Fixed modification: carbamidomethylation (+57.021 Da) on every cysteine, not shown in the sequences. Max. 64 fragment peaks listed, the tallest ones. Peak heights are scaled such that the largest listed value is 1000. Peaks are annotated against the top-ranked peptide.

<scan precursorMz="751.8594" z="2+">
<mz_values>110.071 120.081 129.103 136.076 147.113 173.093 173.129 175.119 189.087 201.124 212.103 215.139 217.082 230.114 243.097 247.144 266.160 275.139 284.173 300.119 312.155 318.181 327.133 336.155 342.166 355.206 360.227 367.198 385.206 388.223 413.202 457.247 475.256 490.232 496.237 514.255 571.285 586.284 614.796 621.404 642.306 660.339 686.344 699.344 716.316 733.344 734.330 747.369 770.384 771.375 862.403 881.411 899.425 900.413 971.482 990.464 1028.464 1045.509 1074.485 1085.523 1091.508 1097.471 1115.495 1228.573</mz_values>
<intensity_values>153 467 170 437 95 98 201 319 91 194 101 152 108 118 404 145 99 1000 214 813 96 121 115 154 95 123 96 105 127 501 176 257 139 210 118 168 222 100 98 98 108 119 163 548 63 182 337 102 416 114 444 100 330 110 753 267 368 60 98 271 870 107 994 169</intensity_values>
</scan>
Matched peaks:
147.11  y1+ +K
284.17  y2+ +H
355.21  y3+ +A
571.29  y5+ +SE
699.34  y7+ +GA
770.38  y8+ +A
899.43  y9+ +E
1028.46  y10+ +E
1115.50  y11+ +S
1228.57  y12+ +L
614.80  y12++
275.14  b2+ +[+27.9949]-FV
388.22  b3+ +L
475.26  b4+ +S
733.34  b6+ +EE
129.10  y1-H2O+
266.16  y2-H2O+
881.41  y9-H2O+
457.25  b4-H2O+
586.28  b5-H2O+
247.14  a2+
360.23  a3+
173.13  int(LS-CO)
189.09  int(SE-CO)
201.12  int(LS)
217.08  int(SE)
110.07  Imm-H
120.08  Imm-F
Possible identities:
  [+27.9949]-FVLSEEAGASEAHK | 80%
Neutral mass: 1501.704 Da

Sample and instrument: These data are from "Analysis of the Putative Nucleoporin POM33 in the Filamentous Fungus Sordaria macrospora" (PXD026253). Species sampled: Sordaria macrospora. Recorded for this sample: material: mycelium; medium: biomalt maize medium (BMM), liquid; time: 3 days growth; extract: anti-TagRFP-T pulldown, in-gel tryptic digest. Digest: trypsin. Run on Q Exactive HF. Fragments with a clear isotope pattern were recalculated as singly charged ions.